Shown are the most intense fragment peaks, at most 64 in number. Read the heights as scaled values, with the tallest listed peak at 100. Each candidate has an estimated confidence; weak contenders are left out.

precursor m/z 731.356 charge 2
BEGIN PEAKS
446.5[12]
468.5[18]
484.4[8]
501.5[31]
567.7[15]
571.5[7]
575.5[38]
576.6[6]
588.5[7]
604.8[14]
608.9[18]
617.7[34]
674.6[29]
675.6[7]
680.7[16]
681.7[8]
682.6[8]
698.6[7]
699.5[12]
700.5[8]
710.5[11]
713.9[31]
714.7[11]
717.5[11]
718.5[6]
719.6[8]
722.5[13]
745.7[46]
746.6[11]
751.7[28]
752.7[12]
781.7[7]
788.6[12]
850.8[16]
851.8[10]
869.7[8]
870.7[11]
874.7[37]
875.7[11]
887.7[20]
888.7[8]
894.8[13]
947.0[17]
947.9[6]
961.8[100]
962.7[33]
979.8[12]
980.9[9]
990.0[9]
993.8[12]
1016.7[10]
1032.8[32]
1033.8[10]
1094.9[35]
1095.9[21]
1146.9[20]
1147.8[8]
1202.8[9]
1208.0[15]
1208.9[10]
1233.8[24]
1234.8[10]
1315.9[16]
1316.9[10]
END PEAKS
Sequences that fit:
  DLSNASEAVEDALK 99%
PTMs: none
Theoretical neutral mass: 1460.6995 Da
Matched intensity: 62%
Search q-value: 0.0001
Measured neutral mass: 1460.697 Da
Identified fragments: 961.8: y9 | 745.7: y7 | 575.5: y5 | 874.7: y8 | 617.7: y12²⁺ | 962.7: y9 iso1 | 1032.8: y10 | 501.5: b5 | 674.6: y6 | 1233.8: y12 | 1146.9: y11 | 887.7: b9 | 1315.9: b13 | 722.5: parent-H2O²⁺ | 446.5: y4 | 699.5: b7-H2O | 788.6: b8 | 746.6: y7 iso1 | 717.5: b7 | 870.7: b9-NH3 | 875.7: y8 iso1 | 1016.7: b10 | 1234.8: y12 iso1 | 1033.8: y10 iso1 | 1316.9: b13 iso1 | 1202.8: b12 | 869.7: b9-H2O | 1147.8: y11 iso1 | 484.4: b5-NH3 | 888.7: b9 iso1 | 588.5: b6 | 571.5: b6-NH3 | 675.6: y6 iso1 | 576.6: y5 iso1 | 718.5: b7 iso1

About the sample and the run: Sampled organism(s): Selaginella moellendorffii. Sample conditions: run type: fraction series; material: green tissue; extract: native protein extract, size exclusion chromatography; fraction: SEC fraction 26. Proteolysis: trypsin. Measured on Orbitrap Fusion Lumos. Low-resolution MS/MS; allow 0.5 m/z on fragment masses.